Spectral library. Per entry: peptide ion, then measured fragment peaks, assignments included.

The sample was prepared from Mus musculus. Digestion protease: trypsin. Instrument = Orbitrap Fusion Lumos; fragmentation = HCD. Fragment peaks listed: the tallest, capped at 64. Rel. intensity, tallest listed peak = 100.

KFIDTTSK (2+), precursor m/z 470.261
(120.080, 4) = imm F
(129.102, 100) = y1-H2O
(130.087, 14) = y1-NH3
(133.043, 5)
(147.113, 28) = y1
(155.082, 19)
(173.091, 7)
(175.119, 12)
(178.273, 5)
(183.077, 13)
(186.123, 5)
(199.108, 5)
(216.079, 6)
(216.134, 6) = y2-H2O
(223.155, 5)
(226.119, 4)
(227.047, 5)
(230.076, 6)
(231.149, 12)
(233.164, 5)
(234.145, 24) = y2
(246.181, 10)
(259.143, 7) = b2-NH3
(274.187, 6)
(276.170, 5) = b2
(300.119, 4)
(318.680, 5)
(335.192, 11) = y3
(367.123, 6)
(369.200, 6)
(394.174, 12)
(436.241, 23) = y4
(439.741, 11)
(461.206, 5)
(461.747, 33) = prec-NH3²⁺
(463.568, 11)
(463.901, 18)
(464.232, 12)
(489.271, 9)
(504.280, 6) = b4
(507.263, 13)
(521.316, 5)
(537.787, 5)
(538.282, 5)
(544.284, 10)
(546.799, 6)
(551.266, 22) = y5
(570.335, 4)
(603.813, 10)
(632.367, 11)
(635.346, 6)
(636.345, 7)
(646.338, 6) = y6-H2O
(664.352, 54) = y6
(689.350, 5) = b6-NH3
(694.308, 6)
(706.377, 5) = b6
(737.396, 5)
(750.380, 11)
(793.404, 9) = b7
(802.425, 5)
(810.470, 8)
(811.419, 86) = y7
(878.471, 6)
Confidence in the match: 99%

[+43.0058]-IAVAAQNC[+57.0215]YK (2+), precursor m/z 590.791
(120.081, 17)
(129.102, 54) = a1
(136.076, 10) = imm Y
(141.102, 6)
(143.118, 10) = int. AV-CO
(147.112, 12) = y1
(157.097, 49) = b1
(157.133, 7)
(159.091, 12)
(169.134, 7)
(171.113, 13) = int. AV
(173.093, 5)
(175.119, 16)
(178.267, 16)
(183.149, 7)
(185.128, 9)
(197.129, 6)
(199.181, 7)
(210.025, 8)
(228.134, 100) = b2
(233.164, 17)
(235.118, 15)
(235.145, 9)
(242.150, 5) = int. AVA
(253.129, 7)
(260.153, 11)
(261.161, 5)
(299.208, 10) = a3
(310.177, 7) = y2
(317.669, 6)
(327.203, 36) = b3
(398.238, 13) = b4
(409.710, 16)
(470.208, 12) = y3
(514.779, 7)
(519.299, 6)
(524.257, 8)
(542.794, 13)
(565.800, 6)
(571.286, 5)
(579.552, 5)
(579.809, 5)
(580.055, 7)
(584.249, 20) = y4
(600.318, 8)
(601.330, 5)
(611.291, 10)
(619.328, 5)
(638.011, 12)
(638.349, 10)
(689.712, 4)
(690.368, 5)
(695.272, 11) = y5-NH3
(712.311, 21) = y5
(724.376, 10)
(783.344, 57) = y6
(792.421, 7)
(818.416, 8)
(837.351, 7) = y7-NH3
(854.382, 99) = y7
(920.447, 21)
(947.517, 10)
(953.447, 33) = y8
(1024.488, 35) = y9
Confidence in the match: 90%

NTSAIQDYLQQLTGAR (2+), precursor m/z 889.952
(121.623, 5)
(178.257, 46)
(178.277, 18)
(216.098, 20) = b2
(261.082, 9)
(303.178, 10) = y3
(309.178, 26)
(331.161, 44)
(356.156, 21) = b4-H2O
(374.168, 73) = b4
(396.149, 31)
(398.981, 7)
(404.230, 9) = y4
(430.610, 8)
(453.261, 8)
(544.091, 10)
(572.245, 37)
(645.369, 8) = y6
(685.327, 10)
(886.511, 13) = y8
(1049.579, 11) = y9
(1092.641, 61)
(1093.642, 100)
(1164.600, 40) = y10
(1278.508, 10)
(1292.647, 44) = y11
(1405.757, 16) = y12
Confidence in the match: 99%

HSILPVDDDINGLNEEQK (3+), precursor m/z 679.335
(129.102, 10) = y1-H2O
(143.118, 30) = int. GL-CO
(147.113, 14) = y1
(167.019, 8)
(171.113, 14) = int. GL
(178.264, 10)
(201.122, 7) = int. SI
(225.098, 13) = b2
(231.062, 10) = int. DD
(257.160, 8) = y2-H2O
(274.663, 17) = b5²⁺
(275.169, 15) = y2
(312.154, 12) = int. PVD
(338.181, 20) = b3
(346.088, 16) = int. DDD
(369.184, 11)
(386.203, 11) = y3-H2O
(404.211, 10) = y3
(423.271, 8) = a4
(451.266, 96) = b4
(506.232, 33)
(516.254, 12)
(533.263, 13) = y4
(542.209, 32) = int. PVDDD
(551.737, 34)
(560.239, 7)
(585.277, 34)
(637.306, 14)
(638.809, 8) = b12²⁺
(647.286, 30)
(647.392, 16) = b6
(655.289, 9) = int. PVDDDI
(663.298, 7)
(676.289, 26)
(698.359, 14)
(699.281, 8)
(760.380, 14) = y6
(762.413, 12) = b7
(767.423, 10)
(775.454, 10)
(789.369, 25)
(805.363, 8)
(817.407, 55) = y7
(817.942, 9)
(827.404, 24)
(868.468, 11)
(890.419, 9)
(896.410, 10)
(914.417, 41) = y8-NH3
(918.413, 44)
(923.979, 9)
(924.487, 11)
(931.449, 80) = y8
(932.987, 33)
(933.477, 28)
(934.413, 9)
(974.450, 13) = b9-H2O
(992.468, 100) = b9
(1005.416, 16)
(1011.460, 29)
(1102.469, 43)
(1105.551, 13) = b10
(1118.469, 11)
(1276.610, 7) = b12
Confidence in the match: 99%

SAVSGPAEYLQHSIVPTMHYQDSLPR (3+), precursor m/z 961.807
(130.653, 5)
(131.081, 16) = a2
(141.135, 7)
(159.076, 32) = b2
(159.090, 11)
(178.265, 52)
(194.419, 6)
(213.123, 10)
(255.061, 7)
(258.145, 29) = b3
(267.109, 8)
(272.171, 12) = y2
(278.012, 6)
(285.118, 10)
(303.130, 8)
(345.178, 12) = b4
(362.324, 7)
(472.290, 33) = y4
(508.250, 13) = y8²⁺
(573.774, 12) = y9²⁺
(616.211, 9)
(629.595, 7)
(672.821, 43) = y11²⁺
(710.775, 12)
(715.370, 13) = y6
(722.355, 17) = y12²⁺
(822.397, 9)
(828.080, 21)
(847.084, 13)
(847.418, 32)
(870.414, 14)
(876.096, 24) = y23³⁺
(878.433, 27) = y7
(890.943, 21) = y15²⁺
(909.131, 9)
(909.451, 24)
(944.455, 18)
(954.972, 11) = y16²⁺
(957.476, 9) = b10-H2O
(1012.014, 13)
(1015.498, 19) = y8
(1093.548, 27)
(1138.597, 9)
(1158.062, 15)
(1241.605, 42) = y21²⁺
(1270.124, 26) = y22²⁺
(1282.643, 16)
(1305.137, 11) = y23-NH3²⁺
(1313.642, 45) = y23²⁺
(1314.142, 97) = y23²⁺ 13C
(1314.617, 43)
(1327.640, 12) = b13
(1344.633, 100) = y11
(1420.563, 20)
(1443.693, 28) = y12
(1444.726, 15)
(1643.816, 18) = y14
(1706.584, 10)
Confidence in the match: 99%